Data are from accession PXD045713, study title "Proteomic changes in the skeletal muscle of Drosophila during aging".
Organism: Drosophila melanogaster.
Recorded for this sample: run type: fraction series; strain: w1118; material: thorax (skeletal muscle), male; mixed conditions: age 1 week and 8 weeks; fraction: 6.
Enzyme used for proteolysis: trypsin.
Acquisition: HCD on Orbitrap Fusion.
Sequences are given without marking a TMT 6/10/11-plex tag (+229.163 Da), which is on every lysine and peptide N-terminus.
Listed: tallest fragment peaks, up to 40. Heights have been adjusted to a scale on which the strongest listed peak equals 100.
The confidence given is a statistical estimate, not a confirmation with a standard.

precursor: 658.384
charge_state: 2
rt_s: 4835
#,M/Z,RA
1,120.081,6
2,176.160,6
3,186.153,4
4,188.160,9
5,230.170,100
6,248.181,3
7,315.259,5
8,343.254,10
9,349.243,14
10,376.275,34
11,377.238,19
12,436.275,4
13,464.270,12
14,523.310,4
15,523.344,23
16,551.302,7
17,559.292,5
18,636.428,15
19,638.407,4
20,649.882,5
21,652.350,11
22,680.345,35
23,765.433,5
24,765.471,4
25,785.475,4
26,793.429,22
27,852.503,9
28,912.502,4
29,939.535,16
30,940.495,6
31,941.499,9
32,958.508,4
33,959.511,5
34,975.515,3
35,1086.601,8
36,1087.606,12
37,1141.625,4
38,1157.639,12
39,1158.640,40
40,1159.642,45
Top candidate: FSSELFK
Probability: 99%
Modified residues: only the fixed ones
Matched intensity: 64%
Source protein: Serpin, putative (nec, Q9U5W7)
Stretches of unproven order: none
Identified fragments: 376.275 -> y(1), 523.344 -> y(2), 636.428 -> y(3), 765.471 -> y(4), 852.503 -> y(5), 939.535 -> y(6), 377.238 -> b(1), 464.270 -> b(2), 551.302 -> b(3), 680.345 -> b(4), 793.429 -> b(5), 940.495 -> b(6), 349.243 -> a(1), 436.275 -> a(2), 523.310 -> a(3), 652.350 -> a(4), 765.433 -> a(5), 912.502 -> a(6), 120.081 -> imm(F), 230.170 -> tag ion